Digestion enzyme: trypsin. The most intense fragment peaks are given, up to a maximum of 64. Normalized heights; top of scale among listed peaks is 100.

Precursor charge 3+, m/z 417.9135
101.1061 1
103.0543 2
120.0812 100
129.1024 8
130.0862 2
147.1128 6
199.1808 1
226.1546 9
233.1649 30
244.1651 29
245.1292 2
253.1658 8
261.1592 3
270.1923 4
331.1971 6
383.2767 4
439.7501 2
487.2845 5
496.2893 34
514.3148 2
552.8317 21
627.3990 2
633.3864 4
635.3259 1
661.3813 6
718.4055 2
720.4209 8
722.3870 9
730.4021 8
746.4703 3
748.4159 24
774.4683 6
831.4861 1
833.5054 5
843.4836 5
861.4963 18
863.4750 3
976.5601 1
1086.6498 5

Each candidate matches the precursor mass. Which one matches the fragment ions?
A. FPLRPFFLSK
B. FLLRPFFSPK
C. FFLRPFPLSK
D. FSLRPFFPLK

FLLRPFFSPK, listed as B. Number of matched b and y ions: 4 for A, 10 for B, 4 for C and 3 for D.

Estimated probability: 0.99
Matched peaks: 101.11 = K immonium, 120.08 = F immonium, 129.10 = y(1)-H2O+, 130.09 = y(1)-NH3+, 147.11 = y(1)+, 226.15 = y(2)-H2O+, 233.16 = a(2)+, 244.17 = y(2)+, 245.13 = internal-PF, 261.16 = b(2)+, 270.19 = internal-LR, 331.20 = y(3)+, 383.28 = internal-LLR, 439.75 = y(7)++, 487.28 = y(8)-H2O++, 496.29 = y(8)++, 514.31 = internal-LRPF, 552.83 = y(9)++, 627.40 = b(5)+, 722.39 = y(6)+, 746.47 = a(6)+, 774.47 = b(6)+, 1086.65 = y(9)-H2O+